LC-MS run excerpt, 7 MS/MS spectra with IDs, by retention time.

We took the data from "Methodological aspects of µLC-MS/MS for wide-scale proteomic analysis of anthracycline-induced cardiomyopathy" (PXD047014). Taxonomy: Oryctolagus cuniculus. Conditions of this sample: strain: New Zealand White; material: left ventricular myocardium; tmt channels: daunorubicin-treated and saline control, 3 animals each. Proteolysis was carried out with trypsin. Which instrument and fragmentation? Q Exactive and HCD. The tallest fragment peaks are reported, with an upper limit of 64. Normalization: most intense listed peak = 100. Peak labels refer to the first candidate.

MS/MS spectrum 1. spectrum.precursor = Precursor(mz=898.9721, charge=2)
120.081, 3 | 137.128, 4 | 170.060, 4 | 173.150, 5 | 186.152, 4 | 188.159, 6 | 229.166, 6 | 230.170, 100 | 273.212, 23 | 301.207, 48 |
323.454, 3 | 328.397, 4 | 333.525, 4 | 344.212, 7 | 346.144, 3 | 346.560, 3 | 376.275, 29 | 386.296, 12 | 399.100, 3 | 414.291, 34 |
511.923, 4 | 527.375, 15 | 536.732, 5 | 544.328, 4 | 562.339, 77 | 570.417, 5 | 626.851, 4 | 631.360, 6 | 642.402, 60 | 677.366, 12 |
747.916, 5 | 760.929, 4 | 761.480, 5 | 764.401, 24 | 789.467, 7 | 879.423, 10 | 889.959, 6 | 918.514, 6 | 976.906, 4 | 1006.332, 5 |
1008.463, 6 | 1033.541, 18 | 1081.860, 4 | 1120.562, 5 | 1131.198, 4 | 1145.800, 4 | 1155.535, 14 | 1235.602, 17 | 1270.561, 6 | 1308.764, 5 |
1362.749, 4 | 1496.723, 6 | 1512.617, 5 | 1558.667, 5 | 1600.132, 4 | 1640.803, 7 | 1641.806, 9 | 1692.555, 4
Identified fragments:
y(1) +K(+229.16) 376.28
y(3) +GE 562.34
y(4) +N(+0.98) 677.37
y(5) +S 764.40
y(6) +D 879.42
y(7) +E 1008.46
y(8) +F 1155.54
y(9) +D 1270.56
y(11) +LL 1496.72
b(1) +(+229.16)-A 301.21
b(2) +L 414.29
b(3) +L 527.38
b(4) +D 642.40
b(5) +F 789.47
b(6) +E 918.51
b(7) +D 1033.54
b(8) +S 1120.56
b(9) +N(+0.98) 1235.60
y(3)-H2O 544.33
a(1) 273.21
a(2) 386.30
a(5) 761.48
parent-H2O(2+) 889.96
immonium F 120.08
tag ion 230.17
Ranked matches: {"(+229.16)-ALLDFEDSN(+0.98)GEK(+229.16)": "99%"}
Elemental formula: C73[13C]8H127N15[15N]2O28 | Calculated monoisotopic mass: 1795.9246 Da | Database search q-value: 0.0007 | Protein: Major vault protein (MVP, G1SVM1) | Taxon: Oryctolagus cuniculus

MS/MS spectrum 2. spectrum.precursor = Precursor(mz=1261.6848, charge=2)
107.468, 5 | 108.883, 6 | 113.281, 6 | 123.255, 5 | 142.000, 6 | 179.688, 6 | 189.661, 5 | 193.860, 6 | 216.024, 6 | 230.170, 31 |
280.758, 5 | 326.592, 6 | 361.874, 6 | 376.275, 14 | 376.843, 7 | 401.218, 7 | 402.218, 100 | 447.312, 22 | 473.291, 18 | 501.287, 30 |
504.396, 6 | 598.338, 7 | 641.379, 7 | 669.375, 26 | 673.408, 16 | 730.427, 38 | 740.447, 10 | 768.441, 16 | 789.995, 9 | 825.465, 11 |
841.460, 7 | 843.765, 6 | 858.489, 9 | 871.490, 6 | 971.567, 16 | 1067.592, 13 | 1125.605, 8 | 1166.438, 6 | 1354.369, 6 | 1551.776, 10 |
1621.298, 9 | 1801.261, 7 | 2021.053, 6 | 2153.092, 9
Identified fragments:
y(1) +K(+229.16) 376.28
y(2) +A 447.31
y(4) +PE 673.41
y(5) +G 730.43
y(6) +Q 858.49
y(7) +L 971.57
b(2) +(+229.16)-GD 402.22
b(3) +V 501.29
b(4) +P 598.34
b(5) +A 669.38
b(6) +V 768.44
b(7) +G 825.47
b(9) +LE 1067.59
y(6)-NH3 841.46
a(3) 473.29
a(5) 641.38
a(6) 740.45
tag ion 230.17
Ranked matches: {"(+229.16)-GDVPAVGLEGPDVDLQGPEAK(+229.16) at M+1": "99%"}
Elemental formula: C105[13C]8H183N25[15N]2O37 | Calculated monoisotopic mass: 2520.3477 Da | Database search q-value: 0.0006

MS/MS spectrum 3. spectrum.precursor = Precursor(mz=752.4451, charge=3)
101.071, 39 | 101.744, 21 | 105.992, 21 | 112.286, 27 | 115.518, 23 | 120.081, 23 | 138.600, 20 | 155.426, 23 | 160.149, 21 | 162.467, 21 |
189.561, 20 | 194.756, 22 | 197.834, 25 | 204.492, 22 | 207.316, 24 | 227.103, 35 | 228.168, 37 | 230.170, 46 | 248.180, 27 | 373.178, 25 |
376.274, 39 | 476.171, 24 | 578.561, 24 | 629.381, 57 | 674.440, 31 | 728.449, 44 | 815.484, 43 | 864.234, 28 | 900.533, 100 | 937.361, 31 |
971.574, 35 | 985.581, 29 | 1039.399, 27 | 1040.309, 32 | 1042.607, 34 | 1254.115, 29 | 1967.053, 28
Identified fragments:
y(1) +K(+229.16) 376.27
y(4) +NAL 674.44
y(6) +PE 900.53
y(7) +A 971.57
b(4) 629.38
b(5) +V 728.45
b(6) +S 815.48
b(8) +LG 985.58
b(9) +G 1042.61
immonium Q 101.07
tag ion 230.17
Ranked matches: {"(+229.16)-VTAQVSLGGLQAPENALK(+229.16) at M+1": "99%"}
Elemental formula: C94[13C]8H174N24[15N]2O30 | Calculated monoisotopic mass: 2253.3098 Da | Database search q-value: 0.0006 | Protein: Xin actin binding repeat containing 1 (XIRP1, G1U037) | Taxon: Oryctolagus cuniculus

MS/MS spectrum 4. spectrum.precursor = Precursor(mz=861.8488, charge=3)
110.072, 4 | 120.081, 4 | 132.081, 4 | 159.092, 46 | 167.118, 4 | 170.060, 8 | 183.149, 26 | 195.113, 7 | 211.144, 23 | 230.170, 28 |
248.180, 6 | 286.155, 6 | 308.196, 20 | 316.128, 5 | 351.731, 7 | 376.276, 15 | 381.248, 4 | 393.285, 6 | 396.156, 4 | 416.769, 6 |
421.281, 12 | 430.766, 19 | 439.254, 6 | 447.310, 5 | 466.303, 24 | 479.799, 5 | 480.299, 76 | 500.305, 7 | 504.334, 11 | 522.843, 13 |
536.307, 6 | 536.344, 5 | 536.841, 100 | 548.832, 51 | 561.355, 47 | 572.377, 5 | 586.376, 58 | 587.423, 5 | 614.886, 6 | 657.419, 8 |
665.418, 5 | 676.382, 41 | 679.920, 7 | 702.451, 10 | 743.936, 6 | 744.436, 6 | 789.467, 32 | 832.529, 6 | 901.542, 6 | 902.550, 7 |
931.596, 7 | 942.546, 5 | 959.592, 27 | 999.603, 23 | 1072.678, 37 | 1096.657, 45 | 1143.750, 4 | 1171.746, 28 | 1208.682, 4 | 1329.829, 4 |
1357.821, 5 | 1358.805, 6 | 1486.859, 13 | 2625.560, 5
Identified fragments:
y(1) +K(+229.16) 376.28
y(2) +A 447.31
y(3) +G 504.33
y(4) +G 561.36
y(5) +D 676.38
y(6) +I 789.47
y(7) +I 902.55
y(8) +P 999.60
y(8)(2+) 500.31
y(9) +P 1096.66
y(9)(2+) 548.83
b(1) +(+229.16)-K(+229.16) 587.42
b(2) +D 702.45
b(2)(2+) 351.73
b(4)(2+) +SA 430.77
b(5) +V 959.59
b(5)(2+) 480.30
b(6) +L 1072.68
b(6)(2+) 536.84
b(7) +V 1171.75
b(7)(2+) 586.38
b(8) +W 1357.82
b(9) +E 1486.86
b(9)(2+) 743.94
y(10)-NH3 1208.68
a(5) 931.60
a(7) 1143.75
a(8) 1329.83
int(PP-CO) 167.12
int(PI-CO) 183.15
int(PP) 195.11
int(PI) 211.14
int(VW) 286.16
int(PPI) 308.20
int(WE) 316.13
int(PPII) 421.28
int(PIID) 439.25
int(PPIID) 536.31
immonium W 159.09
tag ion 230.17
b(9)(2+)+i 744.44
Ranked matches: {"(+229.16)-K(+229.16)DSAVLVWEPPIIDGGAK(+229.16) at M+1": "99%"}
Elemental formula: C111[13C]12H199N24[15N]3O32 | Calculated monoisotopic mass: 2581.5088 Da | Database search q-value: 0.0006 | Protein: Titin (Q28733) | Taxon: Oryctolagus cuniculus

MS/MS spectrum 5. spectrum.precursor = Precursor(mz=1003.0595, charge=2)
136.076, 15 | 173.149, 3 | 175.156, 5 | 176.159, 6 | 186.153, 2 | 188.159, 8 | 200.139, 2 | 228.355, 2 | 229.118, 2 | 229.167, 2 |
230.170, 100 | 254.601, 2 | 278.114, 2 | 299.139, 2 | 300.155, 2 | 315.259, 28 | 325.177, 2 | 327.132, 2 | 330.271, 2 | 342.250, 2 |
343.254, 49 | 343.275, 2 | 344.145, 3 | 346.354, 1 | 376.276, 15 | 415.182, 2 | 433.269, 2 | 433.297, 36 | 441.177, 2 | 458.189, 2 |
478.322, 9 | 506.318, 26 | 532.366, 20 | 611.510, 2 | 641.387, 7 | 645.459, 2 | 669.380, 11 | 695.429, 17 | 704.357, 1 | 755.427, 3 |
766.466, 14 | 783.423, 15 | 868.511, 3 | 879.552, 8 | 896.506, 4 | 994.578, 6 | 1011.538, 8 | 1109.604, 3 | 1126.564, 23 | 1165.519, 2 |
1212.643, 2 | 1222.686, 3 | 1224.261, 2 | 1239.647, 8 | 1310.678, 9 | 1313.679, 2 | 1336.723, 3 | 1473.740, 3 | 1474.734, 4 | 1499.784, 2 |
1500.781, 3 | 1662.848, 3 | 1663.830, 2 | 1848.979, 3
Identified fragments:
y(1) +K(+229.16) 376.28
y(2) +G 433.30
y(3) +V 532.37
y(4) +Y 695.43
y(5) +A 766.47
y(6) +I 879.55
y(7) +D 994.58
y(8) +D 1109.60
y(9) +L 1222.69
y(10) +N 1336.72
y(11) +Y 1499.78
y(12) +Y 1662.85
b(1) +(+229.16)-L 343.25
b(2) +Y 506.32
b(3) +Y 669.38
b(4) +N 783.42
b(5) +L 896.51
b(6) +D 1011.54
b(7) +D 1126.56
b(8) +I 1239.65
b(9) +A 1310.68
b(10) +Y 1473.74
a(1) 315.26
a(2) 478.32
a(3) 641.39
a(4) 755.43
a(5) 868.51
int(LD) 229.12
int(YN) 278.11
int(YY-CO) 299.14
int(DIA) 300.16
int(YY) 327.13
int(LDD) 344.15
int(DDIA) 415.18
int(YYN) 441.18
int(NLDD) 458.19
immonium Y 136.08
tag ion 230.17
b(10)+i 1474.73
y(11)+i 1500.78
Ranked matches: {"(+229.16)-LYYNLDDIAYVGK(+229.16)": "99%"}
Elemental formula: C89[13C]8H147N17[15N]2O26 | Calculated monoisotopic mass: 2004.0974 Da | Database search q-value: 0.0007

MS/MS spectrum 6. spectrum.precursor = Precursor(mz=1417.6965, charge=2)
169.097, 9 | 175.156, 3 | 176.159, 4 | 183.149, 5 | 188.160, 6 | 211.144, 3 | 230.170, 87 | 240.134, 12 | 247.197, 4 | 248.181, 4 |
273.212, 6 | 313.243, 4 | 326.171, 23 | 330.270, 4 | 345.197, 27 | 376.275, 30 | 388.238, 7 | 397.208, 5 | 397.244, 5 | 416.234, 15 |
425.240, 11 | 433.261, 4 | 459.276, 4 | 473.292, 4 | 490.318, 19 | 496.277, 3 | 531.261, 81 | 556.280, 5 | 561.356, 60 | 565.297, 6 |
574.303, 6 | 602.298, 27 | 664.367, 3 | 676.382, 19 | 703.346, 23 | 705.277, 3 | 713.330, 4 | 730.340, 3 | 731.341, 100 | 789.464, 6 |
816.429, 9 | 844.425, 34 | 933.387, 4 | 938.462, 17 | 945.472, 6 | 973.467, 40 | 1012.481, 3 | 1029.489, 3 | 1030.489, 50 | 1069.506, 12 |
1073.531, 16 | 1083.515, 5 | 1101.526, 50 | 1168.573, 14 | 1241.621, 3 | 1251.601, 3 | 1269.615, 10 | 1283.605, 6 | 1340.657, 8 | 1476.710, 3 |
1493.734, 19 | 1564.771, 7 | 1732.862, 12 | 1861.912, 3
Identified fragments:
y(1) +K(+229.16) 376.28
y(2) +N 490.32
y(3) +A 561.36
y(4) +D 676.38
y(5) +L 789.46
y(6) +C(+45.99) 938.46
y(7) +M 1069.51
y(8) +V 1168.57
y(9) +D 1283.61
y(11) +PL 1493.73
y(12) +A 1564.77
y(14) +PA 1732.86
b(1) +(+229.16)-D 345.20
b(2) +A 416.23
b(3) +D 531.26
b(4) +A 602.30
b(5) +E 731.34
b(6) +I 844.43
b(7) +E 973.47
b(8) +G 1030.49
b(9) +A 1101.53
b(11) +PA 1269.62
b(12) +A 1340.66
y(2)-NH3 473.29
y(11)-NH3 1476.71
b(5)-H2O 713.33
b(8)-H2O 1012.48
b(9)-H2O 1083.52
b(11)-H2O 1251.60
a(2) 388.24
a(4) 574.30
a(5) 703.35
a(6) 816.43
a(7) 945.47
a(9) 1073.53
a(11) 1241.62
int(AP) 169.10
int(PL-CO) 183.15
int(PL) 211.14
int(APA) 240.13
int(PLD) 326.17
int(APLD) 397.21
int(PLDV) 425.24
int(PLDVM) 556.28
int(PAAPLD) 565.30
int(PLDVMC(+45.99)) 705.28
tag ion 230.17
Ranked matches: {"(+229.16)-DADAEIEGAPAAPLDVMC(+45.99)LDANK(+229.16) at M+1": "99%"}
Elemental formula: C114[13C]8H199N27[15N]2O41S3 | Calculated monoisotopic mass: 2832.3749 Da | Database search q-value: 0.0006 | Protein: Myomesin-1 (MYOM1, A0A5F9DAG5) | Taxon: Oryctolagus cuniculus

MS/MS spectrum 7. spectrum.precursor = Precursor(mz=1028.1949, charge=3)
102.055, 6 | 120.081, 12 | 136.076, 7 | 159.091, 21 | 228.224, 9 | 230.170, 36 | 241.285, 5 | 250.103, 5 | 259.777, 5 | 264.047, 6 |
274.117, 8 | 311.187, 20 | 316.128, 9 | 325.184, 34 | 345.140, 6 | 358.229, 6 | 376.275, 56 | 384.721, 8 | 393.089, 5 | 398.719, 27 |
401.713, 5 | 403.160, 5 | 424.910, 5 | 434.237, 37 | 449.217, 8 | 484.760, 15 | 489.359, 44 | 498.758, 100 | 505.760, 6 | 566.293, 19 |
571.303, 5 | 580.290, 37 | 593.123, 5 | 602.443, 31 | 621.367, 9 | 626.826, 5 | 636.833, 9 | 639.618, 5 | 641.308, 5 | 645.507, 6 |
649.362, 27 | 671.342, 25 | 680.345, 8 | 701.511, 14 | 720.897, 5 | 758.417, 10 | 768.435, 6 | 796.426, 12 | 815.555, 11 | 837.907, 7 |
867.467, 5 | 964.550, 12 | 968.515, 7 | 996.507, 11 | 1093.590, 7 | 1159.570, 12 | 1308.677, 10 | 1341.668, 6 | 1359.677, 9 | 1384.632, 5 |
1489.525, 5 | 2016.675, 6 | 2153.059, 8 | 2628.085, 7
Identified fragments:
y(1) +K(+229.16) 376.28
y(2) +L 489.36
y(3) +L 602.44
y(4) +V 701.51
y(5) +N 815.56
y(6) +C(+45.99) 964.55
y(7) +E 1093.59
y(9) +TN 1308.68
b(1) +(+229.16)-Q 358.23
b(4) +GPH 649.36
b(4)(2+) 325.18
b(5) +F 796.43
b(5)(2+) 398.72
b(6) +A 867.47
b(6)(2+) 434.24
b(7) +E 996.51
b(7)(2+) 498.76
b(8) +Y 1159.57
b(8)(2+) 580.29
b(9)(2+) +L 636.83
b(10) +S 1359.68
b(10)(2+) 680.35
b(12)(2+) +WE 837.91
b(10)-H2O 1341.67
b(10)-H2O(2+) 671.34
a(4) 621.37
a(5) 768.44
a(7) 968.52
int(C(+45.99)N) 264.05
int(SW) 274.12
int(WE) 316.13
int(TNE) 345.14
int(NEC(+45.99)) 393.09
int(SWE) 403.16
immonium E 102.06
immonium F 120.08
immonium Y 136.08
immonium W 159.09
tag ion 230.17
Ranked matches: {"(+229.16)-QGPHFAEYLSWEVTNEC(+45.99)NVLLK(+229.16) at M+1": "99%"}
Elemental formula: C134[13C]8H215N31[15N]2O39S2 | Calculated monoisotopic mass: 3080.5505 Da | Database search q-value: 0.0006 | Protein: Myomesin-1 (MYOM1, A0A5F9DAG5) | Taxon: Oryctolagus cuniculus